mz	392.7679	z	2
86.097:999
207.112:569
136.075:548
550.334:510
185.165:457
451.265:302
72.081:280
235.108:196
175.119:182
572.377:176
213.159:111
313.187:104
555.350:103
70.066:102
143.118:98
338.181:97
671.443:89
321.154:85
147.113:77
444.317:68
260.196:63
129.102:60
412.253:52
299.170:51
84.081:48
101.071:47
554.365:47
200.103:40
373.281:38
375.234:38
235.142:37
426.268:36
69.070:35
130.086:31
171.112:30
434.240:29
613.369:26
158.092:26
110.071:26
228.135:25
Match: IVQALIK
Assignment confidence: near certain
Elemental formula: C37H69N9O9
Calculated mass: 783.5218 Da
Error: -0.7 ppm
Matched intensity: 50%
Bonds covered: 6 of 6
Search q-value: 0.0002
Protein's organism: Amycolatopsis mediterranei
Precursor neutral mass: 783.521 Da
Order taken from the database: none
Peak assignments:
86.097:999 (Imm-L/I)
207.112:569 (unassigned)
136.075:548 (unassigned)
550.334:510 (unassigned)
185.165:457 (a2)
451.265:302 (unassigned)
72.081:280 (Imm-V)
235.108:196 (unassigned)
175.119:182 (unassigned)
572.377:176 (y5)
213.159:111 (b2)
313.187:104 (internal QAL)
555.350:103 (y5-NH3)
70.066:102 (unassigned)
143.118:98 (unassigned)
338.181:97 (unassigned)
671.443:89 (y6)
321.154:85 (unassigned)
147.113:77 (y1)
444.317:68 (y4)
260.196:63 (y2)
129.102:60 (y1-H2O)
412.253:52 (b4)
299.170:51 (internal VQA)
84.081:48 (Imm-K-NH3)
101.071:47 (Imm-Q)
554.365:47 (unassigned)
200.103:40 (internal QA)
373.281:38 (y3)
375.234:38 (unassigned)
235.142:37 (unassigned)
426.268:36 (internal QALI)
69.070:35 (unassigned)
130.086:31 (y1-NH3)
171.112:30 (unassigned)
434.240:29 (unassigned)
613.369:26 (unassigned)
158.092:26 (unassigned)
110.071:26 (unassigned)
228.135:25 (internal VQ)

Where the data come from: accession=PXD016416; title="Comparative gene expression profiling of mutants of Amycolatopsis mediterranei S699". Source species: Amycolatopsis mediterranei S699. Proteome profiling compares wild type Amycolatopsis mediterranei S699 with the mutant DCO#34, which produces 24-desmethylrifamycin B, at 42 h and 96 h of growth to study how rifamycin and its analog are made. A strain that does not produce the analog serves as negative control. Protease: trypsin. Run on Q Exactive.